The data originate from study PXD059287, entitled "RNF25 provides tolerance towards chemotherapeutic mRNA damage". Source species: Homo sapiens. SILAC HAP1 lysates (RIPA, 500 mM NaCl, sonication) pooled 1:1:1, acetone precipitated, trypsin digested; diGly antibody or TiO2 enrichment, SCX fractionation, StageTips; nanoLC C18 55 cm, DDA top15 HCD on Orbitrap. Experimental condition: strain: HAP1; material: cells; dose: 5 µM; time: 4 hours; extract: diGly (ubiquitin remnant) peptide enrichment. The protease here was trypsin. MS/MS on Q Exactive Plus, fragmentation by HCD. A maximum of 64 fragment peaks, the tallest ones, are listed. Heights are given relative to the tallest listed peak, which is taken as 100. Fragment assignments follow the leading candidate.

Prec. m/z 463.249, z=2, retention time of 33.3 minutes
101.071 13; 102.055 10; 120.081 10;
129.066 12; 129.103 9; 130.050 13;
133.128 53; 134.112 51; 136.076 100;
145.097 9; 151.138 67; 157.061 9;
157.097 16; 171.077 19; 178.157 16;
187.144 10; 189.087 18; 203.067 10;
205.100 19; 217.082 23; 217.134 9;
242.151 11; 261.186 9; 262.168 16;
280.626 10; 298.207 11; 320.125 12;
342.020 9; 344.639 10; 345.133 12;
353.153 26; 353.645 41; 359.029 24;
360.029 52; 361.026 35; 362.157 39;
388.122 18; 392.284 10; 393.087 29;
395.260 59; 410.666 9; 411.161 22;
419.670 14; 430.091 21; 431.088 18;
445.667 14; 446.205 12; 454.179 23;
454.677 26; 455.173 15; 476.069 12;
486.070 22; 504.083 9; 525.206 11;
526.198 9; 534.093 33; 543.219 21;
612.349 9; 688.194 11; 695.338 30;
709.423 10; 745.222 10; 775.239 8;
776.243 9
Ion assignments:
F immonium 120.08
y1-H2O 133.13
y1-NH3 134.11
y1 151.14
a2 189.09
b2 217.08
y2 298.21
y3 395.26
y6 709.42
Match: TDNTVPFK(+4)
Posterior probability: 98%
Alternative assignments: n/a
Chemical formula: C41H60[2H]4N10O14
Monoisotopic mass: 924.4855 Da
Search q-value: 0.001
Protein match: PAX3- and PAX7-binding protein 1 (PAXBP1, Q9Y5B6)
Measured neutral mass: 924.483 Da
Stretches of unproven order: T1-D2, N3-V5